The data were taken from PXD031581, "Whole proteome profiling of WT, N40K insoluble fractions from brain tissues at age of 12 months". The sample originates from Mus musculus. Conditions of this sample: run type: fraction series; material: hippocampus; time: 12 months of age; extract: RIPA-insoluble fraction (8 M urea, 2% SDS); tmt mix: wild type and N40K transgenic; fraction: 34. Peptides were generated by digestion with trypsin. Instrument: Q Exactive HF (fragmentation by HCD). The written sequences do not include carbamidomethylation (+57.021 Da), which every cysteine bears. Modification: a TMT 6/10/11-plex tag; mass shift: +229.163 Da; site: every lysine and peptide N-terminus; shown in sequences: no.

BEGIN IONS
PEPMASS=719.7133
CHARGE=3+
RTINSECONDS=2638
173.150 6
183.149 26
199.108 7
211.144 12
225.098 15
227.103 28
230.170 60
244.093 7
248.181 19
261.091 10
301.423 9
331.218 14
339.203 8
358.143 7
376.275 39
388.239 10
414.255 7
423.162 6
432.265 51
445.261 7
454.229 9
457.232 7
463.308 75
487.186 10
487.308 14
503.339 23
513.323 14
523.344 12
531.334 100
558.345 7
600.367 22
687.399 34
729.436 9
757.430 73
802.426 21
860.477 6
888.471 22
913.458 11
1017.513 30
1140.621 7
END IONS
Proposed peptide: TTVPEMEPLQDSHSK 0.99
Modified residues: only the fixed ones
Elemental formula: C87[13C]8H155N21[15N]2O31S
Mass error: -0.4 ppm
Intensity explained: 89%
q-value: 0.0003
Protein: Peripherin (Prph, P15331)
Measured neutral mass: 2156.118 Da
Assignments: b3+ = 531.334 | y2+ = 463.308 | b5+ = 757.430 | tag ion = 230.170 | b2+ = 432.265 | y1+ = 376.275 | y4+ = 687.399 | b7+ = 1017.513 | int(PE) = 227.103 | int(PL-CO) = 183.149 | a3+ = 503.339 | y3+ = 600.367 | b6+ = 888.471 | y5+ = 802.426 | int(SH) = 225.098 | b1+ = 331.218 | b3-H2O+ = 513.323 | int(PL) = 211.144 | y6-NH3+ = 913.458 | int(PEME) = 487.186 | int(EM) = 261.091 | int(PLQD) = 454.229 | a5+ = 729.436 | int(PLQ) = 339.203 | int(PE-CO) = 199.108 | y8+ = 1140.621 | int(QD) = 244.093 | b2-H2O+ = 414.255 | y6-NH3++ = 457.232 | int(PEM) = 358.143 | a6+ = 860.477